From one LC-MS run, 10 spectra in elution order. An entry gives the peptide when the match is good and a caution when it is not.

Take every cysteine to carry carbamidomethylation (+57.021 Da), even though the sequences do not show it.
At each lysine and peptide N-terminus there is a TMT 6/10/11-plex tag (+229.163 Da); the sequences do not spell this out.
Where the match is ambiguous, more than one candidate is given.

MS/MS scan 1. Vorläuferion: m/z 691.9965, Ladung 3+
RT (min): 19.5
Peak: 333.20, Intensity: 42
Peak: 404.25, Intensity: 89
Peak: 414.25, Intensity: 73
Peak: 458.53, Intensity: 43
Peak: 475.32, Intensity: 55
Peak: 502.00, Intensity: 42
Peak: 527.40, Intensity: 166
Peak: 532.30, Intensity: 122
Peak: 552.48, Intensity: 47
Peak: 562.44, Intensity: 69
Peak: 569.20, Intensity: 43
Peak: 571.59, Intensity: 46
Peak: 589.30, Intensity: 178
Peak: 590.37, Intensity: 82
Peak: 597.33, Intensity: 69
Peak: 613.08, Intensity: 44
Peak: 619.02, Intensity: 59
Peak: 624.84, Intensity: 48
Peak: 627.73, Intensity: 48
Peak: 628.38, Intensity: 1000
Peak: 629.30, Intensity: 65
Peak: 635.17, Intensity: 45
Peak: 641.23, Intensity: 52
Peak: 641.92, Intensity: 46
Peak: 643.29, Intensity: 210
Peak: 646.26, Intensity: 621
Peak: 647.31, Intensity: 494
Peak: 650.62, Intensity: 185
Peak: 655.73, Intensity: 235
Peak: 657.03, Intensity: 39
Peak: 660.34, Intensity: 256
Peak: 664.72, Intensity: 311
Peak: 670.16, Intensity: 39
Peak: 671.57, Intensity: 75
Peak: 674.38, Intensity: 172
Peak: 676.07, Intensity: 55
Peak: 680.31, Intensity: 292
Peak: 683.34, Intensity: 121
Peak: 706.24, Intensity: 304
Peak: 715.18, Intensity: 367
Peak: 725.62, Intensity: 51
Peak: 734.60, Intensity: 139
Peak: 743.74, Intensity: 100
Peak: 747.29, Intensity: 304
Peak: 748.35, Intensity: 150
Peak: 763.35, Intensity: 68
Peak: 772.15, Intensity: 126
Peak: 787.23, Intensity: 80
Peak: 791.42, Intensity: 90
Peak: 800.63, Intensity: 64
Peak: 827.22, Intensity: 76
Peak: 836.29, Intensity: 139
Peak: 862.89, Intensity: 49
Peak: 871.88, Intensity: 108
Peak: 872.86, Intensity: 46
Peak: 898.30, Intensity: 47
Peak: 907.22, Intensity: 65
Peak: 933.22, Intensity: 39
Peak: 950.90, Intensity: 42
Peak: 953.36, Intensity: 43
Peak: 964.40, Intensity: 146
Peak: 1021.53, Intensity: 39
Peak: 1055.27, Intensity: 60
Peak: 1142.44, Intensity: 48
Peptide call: no reliable match

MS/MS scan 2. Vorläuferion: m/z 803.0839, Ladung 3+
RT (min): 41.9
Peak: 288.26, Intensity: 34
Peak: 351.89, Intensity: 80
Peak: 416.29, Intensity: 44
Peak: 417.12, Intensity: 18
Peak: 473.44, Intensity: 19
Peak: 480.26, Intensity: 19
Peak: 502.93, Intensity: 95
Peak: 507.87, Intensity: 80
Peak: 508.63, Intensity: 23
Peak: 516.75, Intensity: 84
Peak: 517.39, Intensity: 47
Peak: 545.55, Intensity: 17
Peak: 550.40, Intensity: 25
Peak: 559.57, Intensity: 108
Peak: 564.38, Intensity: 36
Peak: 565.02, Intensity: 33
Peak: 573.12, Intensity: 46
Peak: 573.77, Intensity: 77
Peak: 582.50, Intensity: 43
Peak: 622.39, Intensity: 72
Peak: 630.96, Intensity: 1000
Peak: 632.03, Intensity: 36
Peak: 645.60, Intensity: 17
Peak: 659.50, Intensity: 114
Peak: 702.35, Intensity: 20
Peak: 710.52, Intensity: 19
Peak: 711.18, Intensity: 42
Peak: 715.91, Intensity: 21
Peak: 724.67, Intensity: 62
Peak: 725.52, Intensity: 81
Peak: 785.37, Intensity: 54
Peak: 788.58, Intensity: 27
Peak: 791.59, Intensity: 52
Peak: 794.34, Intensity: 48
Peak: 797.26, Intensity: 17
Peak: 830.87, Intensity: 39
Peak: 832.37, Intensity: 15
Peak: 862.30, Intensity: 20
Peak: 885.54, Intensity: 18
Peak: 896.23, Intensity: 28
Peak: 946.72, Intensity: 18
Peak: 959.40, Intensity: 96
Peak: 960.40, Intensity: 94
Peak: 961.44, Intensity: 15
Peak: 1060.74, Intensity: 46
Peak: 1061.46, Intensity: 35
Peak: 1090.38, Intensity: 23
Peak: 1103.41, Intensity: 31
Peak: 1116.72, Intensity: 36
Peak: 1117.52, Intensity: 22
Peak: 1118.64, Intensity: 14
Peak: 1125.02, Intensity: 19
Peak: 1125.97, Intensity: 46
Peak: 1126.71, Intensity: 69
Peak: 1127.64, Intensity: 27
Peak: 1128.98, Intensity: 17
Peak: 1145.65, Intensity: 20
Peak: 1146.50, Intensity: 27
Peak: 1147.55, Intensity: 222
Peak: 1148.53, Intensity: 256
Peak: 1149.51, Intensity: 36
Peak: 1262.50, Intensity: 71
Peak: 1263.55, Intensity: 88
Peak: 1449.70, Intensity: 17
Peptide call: KDENSINGMPNMTVELR via the M+1 peak [0.80]
Annotated peaks:
288.26 → y2
862.30 → y7
959.40 → y8
1090.38 → y9
1147.55 → y10
788.58 → y14^2+
351.89 → b2^2+
416.29 → b3^2+
516.75 → b5^2+
1145.65 → b6
724.67 → b9^2+
1116.72 → b16^2+
622.39 → y11-H2O^2+
507.87 → b5-H2O^2+
559.57 → a1

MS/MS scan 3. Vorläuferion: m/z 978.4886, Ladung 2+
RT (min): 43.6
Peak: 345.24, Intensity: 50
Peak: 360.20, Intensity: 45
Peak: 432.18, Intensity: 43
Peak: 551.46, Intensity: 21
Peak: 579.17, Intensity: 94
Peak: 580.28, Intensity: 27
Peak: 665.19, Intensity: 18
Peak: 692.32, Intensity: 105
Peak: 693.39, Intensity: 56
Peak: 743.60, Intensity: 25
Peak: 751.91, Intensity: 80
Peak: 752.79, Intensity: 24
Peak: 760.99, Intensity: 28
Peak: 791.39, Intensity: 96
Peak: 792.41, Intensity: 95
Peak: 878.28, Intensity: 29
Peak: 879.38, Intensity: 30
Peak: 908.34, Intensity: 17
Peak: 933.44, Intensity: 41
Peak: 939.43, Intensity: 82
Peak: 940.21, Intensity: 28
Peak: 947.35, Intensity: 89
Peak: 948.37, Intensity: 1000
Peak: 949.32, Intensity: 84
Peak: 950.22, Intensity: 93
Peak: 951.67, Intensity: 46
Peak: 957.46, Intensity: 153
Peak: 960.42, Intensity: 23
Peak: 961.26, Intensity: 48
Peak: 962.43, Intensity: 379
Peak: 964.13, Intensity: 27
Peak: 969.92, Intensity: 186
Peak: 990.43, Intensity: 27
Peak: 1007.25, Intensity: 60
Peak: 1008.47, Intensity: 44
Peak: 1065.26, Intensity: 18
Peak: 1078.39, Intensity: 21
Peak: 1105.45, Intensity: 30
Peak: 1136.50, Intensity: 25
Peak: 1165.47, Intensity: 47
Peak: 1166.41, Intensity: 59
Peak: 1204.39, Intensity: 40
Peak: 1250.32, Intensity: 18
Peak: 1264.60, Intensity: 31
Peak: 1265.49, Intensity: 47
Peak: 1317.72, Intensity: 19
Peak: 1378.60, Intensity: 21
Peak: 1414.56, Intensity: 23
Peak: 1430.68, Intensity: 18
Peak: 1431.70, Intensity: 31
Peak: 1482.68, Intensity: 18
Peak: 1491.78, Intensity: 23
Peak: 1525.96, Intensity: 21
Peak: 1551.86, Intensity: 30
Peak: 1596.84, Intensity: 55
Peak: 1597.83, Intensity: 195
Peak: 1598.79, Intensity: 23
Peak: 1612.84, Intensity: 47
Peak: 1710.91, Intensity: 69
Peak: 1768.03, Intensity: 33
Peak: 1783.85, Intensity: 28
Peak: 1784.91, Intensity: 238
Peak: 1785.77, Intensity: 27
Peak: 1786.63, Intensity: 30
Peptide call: unknown

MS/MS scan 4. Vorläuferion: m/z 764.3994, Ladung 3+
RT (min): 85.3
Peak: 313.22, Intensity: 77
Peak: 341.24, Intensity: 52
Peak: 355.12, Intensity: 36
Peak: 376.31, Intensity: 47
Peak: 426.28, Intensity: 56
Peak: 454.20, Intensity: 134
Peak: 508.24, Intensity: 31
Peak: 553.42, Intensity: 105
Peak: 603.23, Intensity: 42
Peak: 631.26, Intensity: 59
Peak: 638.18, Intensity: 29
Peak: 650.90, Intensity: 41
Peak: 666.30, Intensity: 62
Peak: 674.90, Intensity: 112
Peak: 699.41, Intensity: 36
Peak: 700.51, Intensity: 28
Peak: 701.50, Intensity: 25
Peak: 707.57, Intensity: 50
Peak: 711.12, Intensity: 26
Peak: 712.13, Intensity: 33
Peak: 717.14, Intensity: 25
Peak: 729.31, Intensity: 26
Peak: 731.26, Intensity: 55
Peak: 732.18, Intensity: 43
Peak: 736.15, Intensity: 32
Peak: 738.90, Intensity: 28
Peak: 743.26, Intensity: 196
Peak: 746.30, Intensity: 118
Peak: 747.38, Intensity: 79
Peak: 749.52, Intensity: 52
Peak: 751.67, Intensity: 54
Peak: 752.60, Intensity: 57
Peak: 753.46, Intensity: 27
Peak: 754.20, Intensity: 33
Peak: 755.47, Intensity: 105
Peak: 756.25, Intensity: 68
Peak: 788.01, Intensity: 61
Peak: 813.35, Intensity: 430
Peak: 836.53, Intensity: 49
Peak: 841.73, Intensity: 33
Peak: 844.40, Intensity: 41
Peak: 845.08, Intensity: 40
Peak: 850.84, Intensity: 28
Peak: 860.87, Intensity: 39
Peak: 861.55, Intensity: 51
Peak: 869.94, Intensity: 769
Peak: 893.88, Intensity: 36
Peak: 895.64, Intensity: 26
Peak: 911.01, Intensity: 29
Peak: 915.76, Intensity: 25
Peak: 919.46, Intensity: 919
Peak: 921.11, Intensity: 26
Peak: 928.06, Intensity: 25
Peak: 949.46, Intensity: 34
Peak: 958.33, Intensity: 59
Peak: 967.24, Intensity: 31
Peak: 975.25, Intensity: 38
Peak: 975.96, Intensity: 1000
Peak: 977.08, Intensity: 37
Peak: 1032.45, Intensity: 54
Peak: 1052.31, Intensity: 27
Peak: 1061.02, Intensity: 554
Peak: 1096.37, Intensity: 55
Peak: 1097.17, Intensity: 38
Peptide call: not identified

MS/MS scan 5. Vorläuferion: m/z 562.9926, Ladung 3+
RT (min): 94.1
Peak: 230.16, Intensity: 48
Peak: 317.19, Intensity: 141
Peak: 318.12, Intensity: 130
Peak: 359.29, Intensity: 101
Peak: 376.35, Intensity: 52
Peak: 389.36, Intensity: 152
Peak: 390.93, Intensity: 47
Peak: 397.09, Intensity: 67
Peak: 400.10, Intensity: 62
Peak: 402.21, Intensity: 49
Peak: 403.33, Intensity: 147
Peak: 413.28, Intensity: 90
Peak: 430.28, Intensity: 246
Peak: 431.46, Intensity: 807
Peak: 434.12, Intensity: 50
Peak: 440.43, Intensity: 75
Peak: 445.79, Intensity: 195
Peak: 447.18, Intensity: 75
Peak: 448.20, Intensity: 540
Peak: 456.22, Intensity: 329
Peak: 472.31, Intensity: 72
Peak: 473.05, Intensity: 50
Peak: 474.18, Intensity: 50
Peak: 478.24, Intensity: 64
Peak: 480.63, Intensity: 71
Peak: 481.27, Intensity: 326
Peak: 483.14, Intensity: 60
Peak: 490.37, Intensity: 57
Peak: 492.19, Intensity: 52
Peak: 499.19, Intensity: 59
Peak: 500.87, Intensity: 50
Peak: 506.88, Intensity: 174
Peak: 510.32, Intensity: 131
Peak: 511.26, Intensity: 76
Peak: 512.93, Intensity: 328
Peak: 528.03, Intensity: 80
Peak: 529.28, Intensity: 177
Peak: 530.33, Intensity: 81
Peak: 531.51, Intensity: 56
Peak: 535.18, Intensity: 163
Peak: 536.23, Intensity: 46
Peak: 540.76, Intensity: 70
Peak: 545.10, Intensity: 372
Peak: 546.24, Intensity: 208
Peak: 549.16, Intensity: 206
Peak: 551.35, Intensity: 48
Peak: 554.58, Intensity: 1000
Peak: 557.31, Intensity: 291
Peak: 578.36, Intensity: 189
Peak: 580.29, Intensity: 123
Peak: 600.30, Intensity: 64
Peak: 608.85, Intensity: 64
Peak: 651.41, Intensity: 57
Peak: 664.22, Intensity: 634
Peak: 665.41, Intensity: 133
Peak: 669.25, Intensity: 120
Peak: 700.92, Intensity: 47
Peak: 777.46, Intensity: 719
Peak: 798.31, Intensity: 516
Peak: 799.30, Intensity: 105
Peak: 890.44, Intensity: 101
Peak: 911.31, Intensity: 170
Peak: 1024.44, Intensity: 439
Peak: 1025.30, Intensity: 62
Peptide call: not identified

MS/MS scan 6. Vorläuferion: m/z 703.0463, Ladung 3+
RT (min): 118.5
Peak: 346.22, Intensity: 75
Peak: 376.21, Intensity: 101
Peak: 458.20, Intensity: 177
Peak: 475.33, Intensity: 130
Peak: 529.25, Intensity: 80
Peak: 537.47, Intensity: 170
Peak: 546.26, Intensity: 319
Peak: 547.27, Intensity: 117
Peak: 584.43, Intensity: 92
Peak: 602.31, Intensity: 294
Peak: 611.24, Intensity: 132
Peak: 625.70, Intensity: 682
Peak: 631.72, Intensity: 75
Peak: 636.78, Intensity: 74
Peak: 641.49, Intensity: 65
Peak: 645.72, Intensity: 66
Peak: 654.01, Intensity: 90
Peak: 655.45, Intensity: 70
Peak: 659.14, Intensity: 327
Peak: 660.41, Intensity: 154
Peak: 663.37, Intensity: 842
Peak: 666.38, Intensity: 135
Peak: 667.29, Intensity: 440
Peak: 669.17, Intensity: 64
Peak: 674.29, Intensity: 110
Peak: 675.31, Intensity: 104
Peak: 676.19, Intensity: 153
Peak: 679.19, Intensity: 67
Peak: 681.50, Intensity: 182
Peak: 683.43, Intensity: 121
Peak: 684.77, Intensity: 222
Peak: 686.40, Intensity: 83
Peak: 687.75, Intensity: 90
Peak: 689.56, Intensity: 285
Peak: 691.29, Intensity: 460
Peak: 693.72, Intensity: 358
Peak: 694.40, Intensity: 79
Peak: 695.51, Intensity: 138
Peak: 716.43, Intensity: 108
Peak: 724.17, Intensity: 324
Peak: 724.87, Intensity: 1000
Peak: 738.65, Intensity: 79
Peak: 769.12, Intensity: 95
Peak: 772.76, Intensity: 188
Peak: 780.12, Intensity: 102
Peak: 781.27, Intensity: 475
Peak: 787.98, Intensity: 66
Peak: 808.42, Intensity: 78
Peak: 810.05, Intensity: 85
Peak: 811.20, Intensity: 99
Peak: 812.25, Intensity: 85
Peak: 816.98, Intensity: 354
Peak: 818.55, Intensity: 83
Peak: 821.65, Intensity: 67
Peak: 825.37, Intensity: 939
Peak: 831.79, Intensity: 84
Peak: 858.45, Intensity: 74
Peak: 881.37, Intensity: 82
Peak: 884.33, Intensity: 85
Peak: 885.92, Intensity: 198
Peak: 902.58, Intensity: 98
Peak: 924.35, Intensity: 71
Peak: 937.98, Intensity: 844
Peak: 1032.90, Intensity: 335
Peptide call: unassigned

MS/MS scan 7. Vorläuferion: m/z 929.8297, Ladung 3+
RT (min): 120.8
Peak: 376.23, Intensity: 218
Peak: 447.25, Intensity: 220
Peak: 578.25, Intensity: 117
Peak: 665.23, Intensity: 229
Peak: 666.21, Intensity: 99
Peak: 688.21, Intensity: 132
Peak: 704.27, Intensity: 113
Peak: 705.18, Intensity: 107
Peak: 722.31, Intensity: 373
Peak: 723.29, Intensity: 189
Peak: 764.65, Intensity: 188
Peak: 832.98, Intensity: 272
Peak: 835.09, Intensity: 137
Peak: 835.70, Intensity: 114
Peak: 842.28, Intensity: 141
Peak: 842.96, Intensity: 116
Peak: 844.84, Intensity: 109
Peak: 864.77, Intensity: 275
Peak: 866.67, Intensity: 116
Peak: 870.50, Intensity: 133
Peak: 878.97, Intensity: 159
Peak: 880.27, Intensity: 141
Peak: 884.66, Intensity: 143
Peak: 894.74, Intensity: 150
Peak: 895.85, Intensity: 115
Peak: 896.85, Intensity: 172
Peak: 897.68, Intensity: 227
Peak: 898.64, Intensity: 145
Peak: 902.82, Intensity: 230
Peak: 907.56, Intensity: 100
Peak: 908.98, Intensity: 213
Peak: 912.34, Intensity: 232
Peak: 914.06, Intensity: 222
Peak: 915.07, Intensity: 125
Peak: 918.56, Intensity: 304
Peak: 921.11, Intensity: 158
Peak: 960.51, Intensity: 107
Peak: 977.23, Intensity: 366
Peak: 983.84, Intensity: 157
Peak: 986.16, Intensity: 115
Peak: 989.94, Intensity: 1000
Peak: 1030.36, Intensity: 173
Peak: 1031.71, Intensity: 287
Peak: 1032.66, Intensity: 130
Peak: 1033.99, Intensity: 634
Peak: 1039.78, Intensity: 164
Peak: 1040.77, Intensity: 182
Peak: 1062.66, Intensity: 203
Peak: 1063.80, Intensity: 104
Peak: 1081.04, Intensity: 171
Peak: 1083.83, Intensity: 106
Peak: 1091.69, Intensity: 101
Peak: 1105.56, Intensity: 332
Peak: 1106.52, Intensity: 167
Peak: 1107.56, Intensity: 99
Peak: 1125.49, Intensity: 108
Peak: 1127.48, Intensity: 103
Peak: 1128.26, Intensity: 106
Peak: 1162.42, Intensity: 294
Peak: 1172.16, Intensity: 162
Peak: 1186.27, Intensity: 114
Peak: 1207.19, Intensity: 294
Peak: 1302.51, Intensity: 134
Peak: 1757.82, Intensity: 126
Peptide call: none found

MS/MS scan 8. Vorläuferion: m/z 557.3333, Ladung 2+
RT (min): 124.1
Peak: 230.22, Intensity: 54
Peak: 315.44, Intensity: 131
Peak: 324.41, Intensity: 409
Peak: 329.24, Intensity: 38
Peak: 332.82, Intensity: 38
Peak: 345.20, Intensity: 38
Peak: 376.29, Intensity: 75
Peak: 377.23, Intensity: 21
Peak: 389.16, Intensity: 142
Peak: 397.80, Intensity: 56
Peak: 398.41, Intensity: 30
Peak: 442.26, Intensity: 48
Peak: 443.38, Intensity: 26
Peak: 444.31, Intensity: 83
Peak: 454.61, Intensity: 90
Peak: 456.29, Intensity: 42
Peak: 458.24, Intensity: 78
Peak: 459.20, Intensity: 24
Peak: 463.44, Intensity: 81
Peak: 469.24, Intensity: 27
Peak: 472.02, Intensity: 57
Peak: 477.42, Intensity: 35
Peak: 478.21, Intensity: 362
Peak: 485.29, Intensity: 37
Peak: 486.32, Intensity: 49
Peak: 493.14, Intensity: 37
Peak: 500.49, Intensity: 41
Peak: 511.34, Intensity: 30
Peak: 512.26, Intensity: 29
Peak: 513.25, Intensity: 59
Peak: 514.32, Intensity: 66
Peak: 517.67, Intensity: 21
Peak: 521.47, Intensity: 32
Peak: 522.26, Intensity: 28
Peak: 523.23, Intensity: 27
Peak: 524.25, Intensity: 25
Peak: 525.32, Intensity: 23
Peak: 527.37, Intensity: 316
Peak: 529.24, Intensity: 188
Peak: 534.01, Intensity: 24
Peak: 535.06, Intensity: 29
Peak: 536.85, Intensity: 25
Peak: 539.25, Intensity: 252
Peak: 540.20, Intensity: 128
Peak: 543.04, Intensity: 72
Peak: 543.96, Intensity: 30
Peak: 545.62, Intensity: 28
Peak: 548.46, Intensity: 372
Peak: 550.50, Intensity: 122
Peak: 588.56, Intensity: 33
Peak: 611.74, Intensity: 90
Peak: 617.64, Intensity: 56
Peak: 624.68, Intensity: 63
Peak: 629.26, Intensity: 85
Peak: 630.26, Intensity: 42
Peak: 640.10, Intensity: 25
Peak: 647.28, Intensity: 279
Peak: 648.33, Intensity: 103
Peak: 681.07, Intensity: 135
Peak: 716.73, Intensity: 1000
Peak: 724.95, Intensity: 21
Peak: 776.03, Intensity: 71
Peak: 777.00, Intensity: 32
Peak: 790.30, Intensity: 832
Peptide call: unknown

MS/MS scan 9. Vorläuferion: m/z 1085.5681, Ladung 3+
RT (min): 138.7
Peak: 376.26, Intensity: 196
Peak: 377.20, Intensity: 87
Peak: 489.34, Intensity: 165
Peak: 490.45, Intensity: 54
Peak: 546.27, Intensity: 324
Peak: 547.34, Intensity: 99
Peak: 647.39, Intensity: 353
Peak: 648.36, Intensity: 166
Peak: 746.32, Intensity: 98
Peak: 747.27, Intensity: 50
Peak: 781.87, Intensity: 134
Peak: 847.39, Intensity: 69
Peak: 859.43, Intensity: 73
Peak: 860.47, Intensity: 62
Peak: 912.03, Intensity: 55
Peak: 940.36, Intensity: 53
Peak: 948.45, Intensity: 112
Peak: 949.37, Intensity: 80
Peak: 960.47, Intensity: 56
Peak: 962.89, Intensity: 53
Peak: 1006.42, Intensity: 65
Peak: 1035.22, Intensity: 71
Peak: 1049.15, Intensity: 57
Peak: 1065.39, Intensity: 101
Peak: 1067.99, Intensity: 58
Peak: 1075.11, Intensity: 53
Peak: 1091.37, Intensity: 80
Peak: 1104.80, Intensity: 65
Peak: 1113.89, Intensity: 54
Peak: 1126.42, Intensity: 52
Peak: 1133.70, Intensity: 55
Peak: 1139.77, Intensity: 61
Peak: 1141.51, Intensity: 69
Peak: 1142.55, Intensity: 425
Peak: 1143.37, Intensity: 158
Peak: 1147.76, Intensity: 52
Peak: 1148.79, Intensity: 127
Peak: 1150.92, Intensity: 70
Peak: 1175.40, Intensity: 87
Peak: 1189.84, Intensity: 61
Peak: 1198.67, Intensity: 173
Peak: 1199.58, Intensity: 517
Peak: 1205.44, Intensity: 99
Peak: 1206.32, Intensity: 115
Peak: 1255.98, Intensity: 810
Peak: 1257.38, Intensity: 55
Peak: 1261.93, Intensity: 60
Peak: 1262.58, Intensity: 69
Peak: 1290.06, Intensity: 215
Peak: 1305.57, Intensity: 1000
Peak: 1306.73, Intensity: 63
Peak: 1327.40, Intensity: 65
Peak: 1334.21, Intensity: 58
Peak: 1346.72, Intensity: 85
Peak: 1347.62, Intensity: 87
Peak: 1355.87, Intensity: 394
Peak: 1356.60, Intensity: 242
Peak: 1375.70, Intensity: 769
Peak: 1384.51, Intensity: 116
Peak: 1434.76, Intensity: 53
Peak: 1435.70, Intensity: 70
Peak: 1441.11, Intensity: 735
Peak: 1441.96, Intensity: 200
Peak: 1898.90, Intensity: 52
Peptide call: none found

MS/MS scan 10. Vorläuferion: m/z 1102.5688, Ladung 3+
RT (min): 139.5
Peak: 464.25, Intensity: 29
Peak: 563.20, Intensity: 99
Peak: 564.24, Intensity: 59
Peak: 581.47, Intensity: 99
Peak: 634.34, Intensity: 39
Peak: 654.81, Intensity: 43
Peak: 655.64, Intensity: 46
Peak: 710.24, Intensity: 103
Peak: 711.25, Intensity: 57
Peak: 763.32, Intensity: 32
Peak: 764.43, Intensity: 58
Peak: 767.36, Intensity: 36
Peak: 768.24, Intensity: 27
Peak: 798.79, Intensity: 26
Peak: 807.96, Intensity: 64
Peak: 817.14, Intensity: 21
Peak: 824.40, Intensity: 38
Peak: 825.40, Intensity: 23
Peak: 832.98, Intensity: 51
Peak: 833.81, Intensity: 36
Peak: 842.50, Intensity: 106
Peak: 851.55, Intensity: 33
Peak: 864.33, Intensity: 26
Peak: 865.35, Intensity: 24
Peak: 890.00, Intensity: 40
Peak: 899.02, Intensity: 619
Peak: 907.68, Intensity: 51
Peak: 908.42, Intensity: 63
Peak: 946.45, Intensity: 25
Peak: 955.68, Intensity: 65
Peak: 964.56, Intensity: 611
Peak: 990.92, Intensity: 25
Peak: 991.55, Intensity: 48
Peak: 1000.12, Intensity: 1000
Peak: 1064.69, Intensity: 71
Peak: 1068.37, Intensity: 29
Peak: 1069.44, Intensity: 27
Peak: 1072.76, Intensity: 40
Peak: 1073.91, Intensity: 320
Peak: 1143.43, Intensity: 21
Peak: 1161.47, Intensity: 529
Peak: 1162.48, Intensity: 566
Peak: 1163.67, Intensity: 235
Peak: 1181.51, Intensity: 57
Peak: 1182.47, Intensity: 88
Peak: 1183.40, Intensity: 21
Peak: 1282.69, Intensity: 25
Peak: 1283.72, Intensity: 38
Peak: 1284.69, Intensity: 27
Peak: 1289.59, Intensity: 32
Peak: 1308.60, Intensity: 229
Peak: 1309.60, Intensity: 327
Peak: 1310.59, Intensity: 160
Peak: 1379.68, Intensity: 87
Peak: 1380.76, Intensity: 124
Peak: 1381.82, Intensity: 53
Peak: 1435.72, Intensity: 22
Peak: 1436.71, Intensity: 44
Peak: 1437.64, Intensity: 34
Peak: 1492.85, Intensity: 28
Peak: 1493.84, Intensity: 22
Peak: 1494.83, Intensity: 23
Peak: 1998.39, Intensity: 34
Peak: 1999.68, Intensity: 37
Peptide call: no peptide assigned

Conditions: Origin (species): Mus musculus. Conditions of this sample: material: liver; strain: Collaborative Cross inbred strains (mixed); mixed: 10 Collaborative Cross mice of both sexes plus pooled reference channel. Enzyme used for proteolysis: trypsin. Recorded with CID fragmentation (instrument: Orbitrap Fusion Lumos). Expect fragment mass errors of up to 0.5 m/z.